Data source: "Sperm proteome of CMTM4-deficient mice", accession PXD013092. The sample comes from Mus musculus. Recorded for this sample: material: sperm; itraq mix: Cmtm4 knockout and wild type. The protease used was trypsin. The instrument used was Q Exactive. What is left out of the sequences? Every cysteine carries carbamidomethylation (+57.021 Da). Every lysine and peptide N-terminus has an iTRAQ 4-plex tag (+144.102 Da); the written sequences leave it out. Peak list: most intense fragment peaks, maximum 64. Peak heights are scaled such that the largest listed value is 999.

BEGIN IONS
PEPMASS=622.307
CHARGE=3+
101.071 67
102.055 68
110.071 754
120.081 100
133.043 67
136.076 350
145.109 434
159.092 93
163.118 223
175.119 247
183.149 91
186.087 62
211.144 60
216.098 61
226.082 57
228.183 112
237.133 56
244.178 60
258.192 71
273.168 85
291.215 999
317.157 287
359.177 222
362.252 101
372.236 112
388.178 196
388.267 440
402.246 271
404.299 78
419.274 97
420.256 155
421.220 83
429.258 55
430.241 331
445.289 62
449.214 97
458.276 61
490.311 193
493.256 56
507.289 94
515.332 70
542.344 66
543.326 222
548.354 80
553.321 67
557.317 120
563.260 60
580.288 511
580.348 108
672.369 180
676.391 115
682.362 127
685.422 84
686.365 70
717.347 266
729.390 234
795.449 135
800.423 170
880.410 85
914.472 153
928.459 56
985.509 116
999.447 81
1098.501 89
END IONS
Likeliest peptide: GDLLEGANAYHCEK (0.99)
Theoretical neutral mass: 1863.9029 Da
Explained intensity: 58%
Backbone bonds with an ion: 12 of 13
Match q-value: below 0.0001
Measured neutral mass: 1863.899 Da
Ion assignments: [(291.215, "y1"), (420.256, "y2"), (580.288, "y3"), (717.347, "y4"), (359.177, "y4²⁺"), (880.410, "y5"), (317.157, "b2"), (430.241, "b3"), (543.326, "b4"), (672.369, "b5"), (729.390, "b6"), (800.423, "b7"), (914.472, "b8"), (985.509, "b9"), (563.260, "y3-NH3"), (402.246, "a3"), (515.332, "a4"), (186.087, "internal AN"), (102.055, "E immonium"), (110.071, "H immonium"), (133.043, "C(cam) immonium"), (136.076, "Y immonium"), (145.109, "intact tag")]